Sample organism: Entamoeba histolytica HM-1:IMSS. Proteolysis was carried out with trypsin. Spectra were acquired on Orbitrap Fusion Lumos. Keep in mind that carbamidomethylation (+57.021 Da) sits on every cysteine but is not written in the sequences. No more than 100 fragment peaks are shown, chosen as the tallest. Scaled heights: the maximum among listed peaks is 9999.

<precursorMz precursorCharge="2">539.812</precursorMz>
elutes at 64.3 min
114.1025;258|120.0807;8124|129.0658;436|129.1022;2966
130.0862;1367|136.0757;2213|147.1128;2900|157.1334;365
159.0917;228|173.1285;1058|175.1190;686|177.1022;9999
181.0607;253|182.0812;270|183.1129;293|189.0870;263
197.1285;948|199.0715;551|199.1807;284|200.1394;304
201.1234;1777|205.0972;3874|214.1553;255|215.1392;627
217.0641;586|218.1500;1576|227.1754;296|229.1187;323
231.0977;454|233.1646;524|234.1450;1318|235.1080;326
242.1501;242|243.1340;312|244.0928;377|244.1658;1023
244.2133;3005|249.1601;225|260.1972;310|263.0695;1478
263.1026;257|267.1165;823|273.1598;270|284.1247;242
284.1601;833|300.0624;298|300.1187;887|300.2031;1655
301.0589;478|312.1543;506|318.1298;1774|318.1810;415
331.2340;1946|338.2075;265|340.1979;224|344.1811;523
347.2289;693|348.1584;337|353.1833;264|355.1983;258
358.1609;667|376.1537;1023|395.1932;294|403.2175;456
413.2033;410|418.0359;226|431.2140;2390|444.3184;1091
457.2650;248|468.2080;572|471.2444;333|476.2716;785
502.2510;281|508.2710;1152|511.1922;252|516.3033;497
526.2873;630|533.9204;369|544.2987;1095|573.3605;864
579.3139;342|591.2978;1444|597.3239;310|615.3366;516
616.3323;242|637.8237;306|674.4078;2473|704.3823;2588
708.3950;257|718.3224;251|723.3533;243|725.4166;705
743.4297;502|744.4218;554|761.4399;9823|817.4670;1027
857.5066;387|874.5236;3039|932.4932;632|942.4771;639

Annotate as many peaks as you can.
- y1 +K, 147.1128
- y2 +A, 218.1500
- y3 +L, 331.2340
- y4 +I, 444.3184
- y5 +E, 573.3605
- y6 +T, 674.4078
- y7 +S, 761.4399
- y8 +I, 874.5236
- b2 +GF, 205.0972
- b3 +I, 318.1810
- y1-H2O, 129.1022
- y1-NH3, 130.0862
- y2-H2O, 200.1394
- y2-NH3, 201.1234
- y7-H2O, 743.4297
- a2, 177.1022
- int(ST), 189.0870
- int(IL-CO), 199.1807
- int(EI-CO), 215.1392
- int(IL), 227.1754
- int(TE), 231.0977
- int(EI), 243.1340
- int(STE-H2O), 300.1187
- int(STE), 318.1298
- int(TEI), 344.1811
- int(ISTE), 431.2140
- int(TEIL), 457.2650
- immonium F, 120.0807

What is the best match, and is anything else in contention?
* GFISTEILAK - 99%

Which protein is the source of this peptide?
Uncharacterized protein (EHI_142210, C4LW65), residues 119 to 128.

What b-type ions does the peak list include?
b2 and b3.